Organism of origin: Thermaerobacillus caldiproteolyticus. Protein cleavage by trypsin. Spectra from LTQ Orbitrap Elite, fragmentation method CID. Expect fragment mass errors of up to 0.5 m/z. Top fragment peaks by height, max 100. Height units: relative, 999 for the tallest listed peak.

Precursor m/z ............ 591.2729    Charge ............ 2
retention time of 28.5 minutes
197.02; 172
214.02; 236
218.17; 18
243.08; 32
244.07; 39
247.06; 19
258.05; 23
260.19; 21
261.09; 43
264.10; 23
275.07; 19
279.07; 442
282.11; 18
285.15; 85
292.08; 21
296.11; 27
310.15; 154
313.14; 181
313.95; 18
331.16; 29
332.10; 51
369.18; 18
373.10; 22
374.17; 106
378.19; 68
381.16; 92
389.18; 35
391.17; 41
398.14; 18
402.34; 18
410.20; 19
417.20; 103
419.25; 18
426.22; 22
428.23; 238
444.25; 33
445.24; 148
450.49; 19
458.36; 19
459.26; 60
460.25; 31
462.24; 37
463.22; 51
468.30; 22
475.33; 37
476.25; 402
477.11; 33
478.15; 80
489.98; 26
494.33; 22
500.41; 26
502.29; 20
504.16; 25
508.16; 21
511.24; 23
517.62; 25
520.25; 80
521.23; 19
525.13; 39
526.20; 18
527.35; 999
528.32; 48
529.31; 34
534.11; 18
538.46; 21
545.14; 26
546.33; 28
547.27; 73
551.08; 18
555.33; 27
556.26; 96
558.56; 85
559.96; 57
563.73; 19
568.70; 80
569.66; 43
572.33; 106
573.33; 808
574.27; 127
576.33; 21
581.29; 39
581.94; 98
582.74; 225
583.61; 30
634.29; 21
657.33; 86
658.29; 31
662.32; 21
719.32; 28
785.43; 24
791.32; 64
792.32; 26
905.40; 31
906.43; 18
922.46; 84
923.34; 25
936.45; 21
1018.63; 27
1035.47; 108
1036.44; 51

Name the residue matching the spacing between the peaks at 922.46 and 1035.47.
Spacing 113.01 -> leucine or isoleucine (L/I), residue mass 113.08.

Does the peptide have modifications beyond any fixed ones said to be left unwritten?
Yes. Mods: cyclisation to pyroglutamate on the N-terminus.

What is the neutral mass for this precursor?
Computed: 1180.531 Da. Method: (m/z − 1.00728) × 2.

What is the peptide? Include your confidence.
[Gln->pyro-Glu]-QGNNQHEMLK
Est. probability: 99%

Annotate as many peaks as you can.
y_2 (260.19) | y_3 (391.17) | y_4 (520.25) | y_5 (657.33) | y_6 (785.43) | b_5 (525.13) | b_6 (662.32) | b_7 (791.32) | b_8 (922.46) | b_9 (1035.47) | y_3-NH3 (374.17) | y_4-H2O (502.29) | b_5-NH3 (508.16) | b_8-NH3 (905.40) | y_4 M+1 (521.23) | b_5 M+1 (526.20) | y_5 M+1 (658.29) | b_7 M+1 (792.32) | b_8-NH3 M+1 (906.43) | b_8 M+1 (923.34) | b_9 M+1 (1036.44)

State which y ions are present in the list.
y2, y3, y4, y5 and y6.

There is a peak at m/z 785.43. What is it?
Assignment for m/z 785.43: y_6, i.e. the last 6 residues (QHEMLK), charge 1+.

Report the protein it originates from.
YtkA-like domain-containing protein (HNR31_001013, A0A7V9Z5B5), residues 77 to 86.